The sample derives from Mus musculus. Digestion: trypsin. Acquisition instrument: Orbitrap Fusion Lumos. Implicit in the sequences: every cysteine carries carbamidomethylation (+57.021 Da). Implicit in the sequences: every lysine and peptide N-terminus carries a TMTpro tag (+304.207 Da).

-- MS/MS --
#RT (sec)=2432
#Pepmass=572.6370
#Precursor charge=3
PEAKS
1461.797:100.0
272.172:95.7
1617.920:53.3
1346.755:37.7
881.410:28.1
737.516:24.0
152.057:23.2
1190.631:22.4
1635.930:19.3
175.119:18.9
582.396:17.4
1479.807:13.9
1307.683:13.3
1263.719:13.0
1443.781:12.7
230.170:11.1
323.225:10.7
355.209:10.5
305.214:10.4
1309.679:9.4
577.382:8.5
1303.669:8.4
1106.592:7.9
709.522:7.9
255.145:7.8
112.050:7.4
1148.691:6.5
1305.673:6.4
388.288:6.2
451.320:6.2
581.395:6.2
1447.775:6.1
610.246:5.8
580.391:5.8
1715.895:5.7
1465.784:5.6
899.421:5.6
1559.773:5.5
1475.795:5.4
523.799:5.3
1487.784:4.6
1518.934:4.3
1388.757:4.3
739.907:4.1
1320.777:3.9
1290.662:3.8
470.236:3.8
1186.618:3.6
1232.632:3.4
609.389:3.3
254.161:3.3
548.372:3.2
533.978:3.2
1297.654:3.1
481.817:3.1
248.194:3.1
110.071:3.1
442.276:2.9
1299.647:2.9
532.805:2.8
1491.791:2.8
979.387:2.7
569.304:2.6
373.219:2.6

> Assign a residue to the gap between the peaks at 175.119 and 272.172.
A gap of 97.053 fits proline (P), residue mass 97.053.

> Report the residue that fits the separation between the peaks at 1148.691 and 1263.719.
The peaks are 115.028 apart, matching aspartate (D) with residue mass 115.027.

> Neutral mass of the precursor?
Result 1714.889 Da; calc: (m/z − 1.00728) × 3.

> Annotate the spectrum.
y1 +R at 175.119, y2 +P at 272.172, y9 at 979.387, b1 +K at 737.516, b4^2+ +PGA at 481.817, b6 +GE at 1148.691, b7 +D at 1263.719, y2-H2O at 254.161, y2-NH3 at 255.145, y3-H3PO4 at 355.209, y4-H3PO4 at 470.236, y9-H3PO4 at 881.410, b8-H3PO4 at 1346.755, a1 at 709.522, precursor at 1715.895, whole tag at 305.214

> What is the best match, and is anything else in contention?
KPGAGEDT[Phospho]PR [high]

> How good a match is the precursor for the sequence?
Computed m/z 572.6373, giving -0.5 ppm error.

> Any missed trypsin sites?
There are none.

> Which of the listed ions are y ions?
y1, y2 and y9.